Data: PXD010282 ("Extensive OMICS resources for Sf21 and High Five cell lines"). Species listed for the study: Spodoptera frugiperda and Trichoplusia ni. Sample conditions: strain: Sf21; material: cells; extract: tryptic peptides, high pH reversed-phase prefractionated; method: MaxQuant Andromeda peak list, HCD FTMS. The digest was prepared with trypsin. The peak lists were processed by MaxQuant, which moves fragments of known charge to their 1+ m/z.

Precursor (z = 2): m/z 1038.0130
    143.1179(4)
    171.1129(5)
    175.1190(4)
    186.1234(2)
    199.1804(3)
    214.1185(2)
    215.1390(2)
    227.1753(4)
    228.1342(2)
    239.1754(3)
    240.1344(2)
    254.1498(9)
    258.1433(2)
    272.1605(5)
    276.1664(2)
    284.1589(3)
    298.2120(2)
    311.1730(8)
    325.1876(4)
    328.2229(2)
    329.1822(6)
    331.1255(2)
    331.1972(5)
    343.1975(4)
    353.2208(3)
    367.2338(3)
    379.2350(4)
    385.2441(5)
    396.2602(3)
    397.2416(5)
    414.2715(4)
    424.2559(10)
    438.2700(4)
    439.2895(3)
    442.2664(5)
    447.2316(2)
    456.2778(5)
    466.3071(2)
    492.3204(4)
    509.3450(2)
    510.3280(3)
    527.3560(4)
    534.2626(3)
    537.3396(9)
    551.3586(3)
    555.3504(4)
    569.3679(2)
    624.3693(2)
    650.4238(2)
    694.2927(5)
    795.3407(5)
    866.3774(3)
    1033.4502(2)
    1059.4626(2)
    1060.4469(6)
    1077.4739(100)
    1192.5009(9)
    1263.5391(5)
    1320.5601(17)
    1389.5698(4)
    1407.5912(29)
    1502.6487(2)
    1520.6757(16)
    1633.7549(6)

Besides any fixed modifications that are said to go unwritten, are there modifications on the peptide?
Yes. To be listed: carbamidomethylation on C16.

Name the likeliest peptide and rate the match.
AVGTLLLSGADPNATC(cam)SGNTR
Estimated probability: 0.99
Close rivals: none in contention

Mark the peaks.
| m/z | ion |
|---|---|
| 143.12 | a2 |
| 171.11 | b2 |
| 175.12 | y1 |
| 199.18 | int. LL-28 |
| 215.14 | int. TL |
| 227.18 | int. LL |
| 228.13 | b3 |
| 240.13 | int. VGT-18 |
| 254.15 | int. GTL-18 |
| 258.14 | int. VGT |
| 272.16 | int. GTL |
| 276.17 | y2 |
| 311.17 | b4-18 |
| 328.22 | int. TLL |
| 329.18 | b4 |
| 331.13 | int. SGAD |
| 385.24 | int. GTLL |
| 414.27 | a5 |
| 424.26 | b5-18 |
| 442.27 | b5 |
| 447.23 | y4 |
| 527.36 | a6 |
| 534.26 | y5 |
| 537.34 | b6-18 |
| 555.35 | b6 |
| 650.42 | b7-18 |
| 694.29 | y6 |
| 795.34 | y7 |
| 866.38 | y8 |
| 1059.46 | y10-18 |
| 1060.45 | y10-17 |
| 1077.47 | y10 |
| 1192.50 | y11 |
| 1263.54 | y12 |
| 1320.56 | y13 |
| 1389.57 | y14-18 |
| 1407.59 | y14 |
| 1520.68 | y15 |
| 1633.75 | y16 |

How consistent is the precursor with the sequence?
The expected m/z is 1038.0129, making the error +0.1 ppm.

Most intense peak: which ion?
The signal at m/z 1077.4739 corresponds to y10, namely the last 10 residues (PNATCSGNTR), charge 1+.